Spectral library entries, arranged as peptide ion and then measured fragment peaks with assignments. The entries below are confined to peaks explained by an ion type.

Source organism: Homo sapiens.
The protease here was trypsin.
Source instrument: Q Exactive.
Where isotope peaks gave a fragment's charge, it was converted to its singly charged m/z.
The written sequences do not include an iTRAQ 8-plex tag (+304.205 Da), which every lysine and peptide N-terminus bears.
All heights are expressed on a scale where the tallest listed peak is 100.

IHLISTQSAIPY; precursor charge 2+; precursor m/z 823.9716
1. 418.295 100 "b1"
2. 279.135 72 "y2"
3. 1166.686 58 "b8-H2O"
4. 866.418 53 "y8"
5. 1237.722 37 "b9-H2O"
6. 110.072 35 "imm. H"
7. 305.210 33 "cleaved tag"
8. 668.440 18 "b3"
9. 136.076 17 "imm. Y"
10. 781.529 17 "b4"
11. 1184.696 16 "b8"
12. 1097.662 14 "b7"
13. 390.301 13 "a1"
14. 1255.731 13 "b9"
Confidence: 99%